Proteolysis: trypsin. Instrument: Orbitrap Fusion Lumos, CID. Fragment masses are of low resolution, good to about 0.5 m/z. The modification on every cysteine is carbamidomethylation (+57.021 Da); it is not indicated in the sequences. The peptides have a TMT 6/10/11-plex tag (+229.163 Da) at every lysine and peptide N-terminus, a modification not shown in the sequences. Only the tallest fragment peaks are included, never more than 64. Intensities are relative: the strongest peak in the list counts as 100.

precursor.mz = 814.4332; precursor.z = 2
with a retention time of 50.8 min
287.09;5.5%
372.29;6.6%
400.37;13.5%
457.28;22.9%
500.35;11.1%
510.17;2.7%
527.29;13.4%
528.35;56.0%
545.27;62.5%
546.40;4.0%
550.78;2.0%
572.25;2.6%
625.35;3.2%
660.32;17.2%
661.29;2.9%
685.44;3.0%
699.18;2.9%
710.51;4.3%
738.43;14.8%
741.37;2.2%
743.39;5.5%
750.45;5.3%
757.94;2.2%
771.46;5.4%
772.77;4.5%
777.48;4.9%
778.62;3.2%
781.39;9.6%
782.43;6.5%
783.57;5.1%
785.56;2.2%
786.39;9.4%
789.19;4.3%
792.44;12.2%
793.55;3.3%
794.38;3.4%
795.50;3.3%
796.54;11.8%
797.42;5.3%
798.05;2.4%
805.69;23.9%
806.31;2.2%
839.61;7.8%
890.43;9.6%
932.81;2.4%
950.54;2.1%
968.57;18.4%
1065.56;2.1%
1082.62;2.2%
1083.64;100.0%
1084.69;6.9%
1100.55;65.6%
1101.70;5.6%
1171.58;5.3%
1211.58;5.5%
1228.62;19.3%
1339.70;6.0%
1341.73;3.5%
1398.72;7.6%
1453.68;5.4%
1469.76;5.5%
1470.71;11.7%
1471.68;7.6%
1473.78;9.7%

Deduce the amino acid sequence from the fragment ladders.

The precursor, m/z 814.4332 with charge state 2+, has neutral mass 1626.852 Da.

The y series goes from the C-terminus, and its starting value is water plus a proton (19.018):
y 545.27: +526.25 = a stretch that the mass alone does not identify
y 660.32: +115.05 = D
y 890.43: +230.11 = perhaps D + D, or E + T, or M + V (order unknown)
y 1100.55: +210.12 = perhaps L/I + P (order unknown)
y 1171.58: +71.03 = A
y 1228.62: +57.04 = G
y 1341.73: +113.11 = L/I
Step from the last y ion to MH+: 286.13 = G with the terminal +229.16

The b ions, taken from the N-terminus, build up from a proton (1.007):
b1 287.09: +286.08 = G with the terminal +229.16
b2 400.37: +113.28 = L/I
b3 457.28: +56.91 = G
b4 528.35: +71.07 = A
b5 625.35: +97.00 = P
b6 738.43: +113.08 = L/I
b7 839.61: +101.18 = T
b8 968.57: +128.96 = E
b9 1083.64: +115.07 = D
b11 1339.70: +256.06 = a gap consistent with Q + Q
b12 1453.68: +113.98 = N
From: last b ion; to: whole peptide (MH+ - H2O); difference: 156.17 = R

Result: GLGAPLTED<256.06>NR, incomplete where a mass is shown. L is written for L/I.

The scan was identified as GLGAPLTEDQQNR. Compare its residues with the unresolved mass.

256.06 Da is QQ, whose residues add up to 256.117.
Whole peptide: calculated 1626.853 Da, measured 1626.852.

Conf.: 99%
Peak assignments: y4 545.27, y5 660.32, y7 890.43, y9 1100.55, y9++ 550.78, y10 1171.58, y11 1228.62, y12 1341.73, b1 287.09, b2 400.37, b3 457.28, b4 528.35, b5 625.35, b6 738.43, b7 839.61, b8 968.57, b9 1083.64, b11 1339.70, b12 1453.68, y4-H2O 527.29, y6-H2O 771.46, y9-H2O 1082.62, b8-H2O 950.54, b9-H2O 1065.56, a2 372.29, a4 500.35, a6 710.51, p-H2O++ 805.69, y4 isotope 546.40, y5 isotope 661.29, b9 isotope 1084.69, y9 isotope 1101.70